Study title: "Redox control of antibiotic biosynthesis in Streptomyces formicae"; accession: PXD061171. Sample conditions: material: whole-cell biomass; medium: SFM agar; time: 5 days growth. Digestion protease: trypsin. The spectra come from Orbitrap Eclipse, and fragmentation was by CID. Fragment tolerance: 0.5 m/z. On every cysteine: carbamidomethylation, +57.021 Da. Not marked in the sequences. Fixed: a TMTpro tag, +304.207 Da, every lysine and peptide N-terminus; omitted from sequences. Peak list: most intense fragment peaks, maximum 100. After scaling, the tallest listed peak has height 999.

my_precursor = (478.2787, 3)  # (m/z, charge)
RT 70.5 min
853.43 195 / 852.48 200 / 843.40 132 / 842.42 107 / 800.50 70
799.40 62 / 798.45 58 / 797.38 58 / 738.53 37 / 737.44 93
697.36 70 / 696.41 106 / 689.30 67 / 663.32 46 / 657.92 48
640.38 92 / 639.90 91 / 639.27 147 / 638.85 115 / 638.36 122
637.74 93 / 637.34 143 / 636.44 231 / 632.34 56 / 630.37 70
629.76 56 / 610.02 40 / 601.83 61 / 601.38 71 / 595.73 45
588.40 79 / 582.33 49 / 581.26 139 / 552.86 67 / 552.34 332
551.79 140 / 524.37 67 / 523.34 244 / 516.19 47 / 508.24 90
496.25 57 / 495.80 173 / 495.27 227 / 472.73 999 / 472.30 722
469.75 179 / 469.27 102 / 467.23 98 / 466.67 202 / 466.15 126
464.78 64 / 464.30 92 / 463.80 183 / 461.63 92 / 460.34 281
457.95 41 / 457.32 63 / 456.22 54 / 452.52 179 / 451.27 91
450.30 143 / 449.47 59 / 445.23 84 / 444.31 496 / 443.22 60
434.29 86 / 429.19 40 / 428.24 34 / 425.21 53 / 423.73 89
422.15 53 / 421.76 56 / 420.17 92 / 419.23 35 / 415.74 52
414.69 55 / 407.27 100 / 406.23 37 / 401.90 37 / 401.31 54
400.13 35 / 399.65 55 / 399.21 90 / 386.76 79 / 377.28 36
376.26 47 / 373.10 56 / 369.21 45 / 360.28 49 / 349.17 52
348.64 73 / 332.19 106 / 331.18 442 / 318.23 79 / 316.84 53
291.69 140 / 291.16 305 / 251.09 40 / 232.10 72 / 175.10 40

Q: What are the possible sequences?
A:
* AFLTDHLVGR [99%]

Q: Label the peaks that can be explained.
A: y1 175.10 | y2 232.10 | y3 331.18 | y4 444.31 | y5^2 291.16 | y6 696.41 | y7 797.38 | y7^2 399.21 | b1 376.26 | b2 523.34 | b3 636.44 | b4 737.44 | b5 852.48 | b7^2 551.79 | b8^2 601.38 | b6^2 or a2 495.27 | prec-18^3 472.30 | y4 isotope 445.23 | b2 isotope 524.37 | b4 isotope 738.53

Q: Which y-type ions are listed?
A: y1, y2, y3, y4, y5, y6 and y7.